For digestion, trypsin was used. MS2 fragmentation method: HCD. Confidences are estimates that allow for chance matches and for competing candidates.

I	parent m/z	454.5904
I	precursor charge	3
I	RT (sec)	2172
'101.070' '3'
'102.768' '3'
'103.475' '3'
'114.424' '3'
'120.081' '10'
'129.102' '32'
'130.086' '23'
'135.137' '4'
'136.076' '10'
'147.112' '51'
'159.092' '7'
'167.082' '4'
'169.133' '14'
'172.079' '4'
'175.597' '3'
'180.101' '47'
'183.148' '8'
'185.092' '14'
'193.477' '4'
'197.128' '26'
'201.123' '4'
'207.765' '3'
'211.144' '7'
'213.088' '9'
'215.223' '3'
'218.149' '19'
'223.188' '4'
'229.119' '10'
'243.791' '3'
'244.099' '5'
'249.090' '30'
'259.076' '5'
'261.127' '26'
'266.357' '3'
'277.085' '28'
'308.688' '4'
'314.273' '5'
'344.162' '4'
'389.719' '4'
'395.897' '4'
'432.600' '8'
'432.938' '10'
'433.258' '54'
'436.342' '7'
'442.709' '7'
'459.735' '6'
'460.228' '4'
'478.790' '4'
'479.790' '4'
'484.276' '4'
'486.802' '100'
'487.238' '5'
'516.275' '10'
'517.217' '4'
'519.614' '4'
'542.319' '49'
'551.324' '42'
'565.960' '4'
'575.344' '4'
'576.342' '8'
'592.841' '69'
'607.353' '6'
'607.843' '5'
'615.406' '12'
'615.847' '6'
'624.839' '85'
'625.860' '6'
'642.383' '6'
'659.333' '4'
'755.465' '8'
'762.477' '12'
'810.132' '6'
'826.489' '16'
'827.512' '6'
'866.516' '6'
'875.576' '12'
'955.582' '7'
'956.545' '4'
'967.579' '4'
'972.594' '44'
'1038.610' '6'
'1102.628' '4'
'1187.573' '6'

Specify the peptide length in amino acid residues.
11 amino acid residues.

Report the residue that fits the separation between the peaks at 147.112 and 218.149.
Here the gap is 71.037, a match for alanine (A) with its residue mass of 71.037.

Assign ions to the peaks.
147.112  y1
218.149  y2
972.594  y8
486.802  y8^2
551.324  y9^2
624.839  y10^2
261.127  b2
516.275  b8^2
129.102  y1-H2O
130.086  y1-NH3
201.123  y2-NH3
955.582  y8-NH3
542.319  y9-H2O^2
592.841  y10-CH4SO^2
615.847  y10-H2O^2
197.128  b2-CH4SO
433.258  prec-CH4SO^3
183.148  int(PL-CO)
211.144  int(PL)
249.090  int(M[+15.9949]E-CO)
259.076  int(M[+15.9949]E-H2O)
277.085  int(M[+15.9949]E)
101.070  imm Q
120.081  imm F

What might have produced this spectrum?
- IM[+15.9949]EPLFRQLAK (0.99)

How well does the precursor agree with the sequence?
Theory gives m/z 454.5918; the error is then -3.2 ppm.

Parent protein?
Serine/threonine-protein phosphatase 2A 56 kDa regulatory subunit gamma isoform (PPP2R5C, Q13362), residues 323 to 333.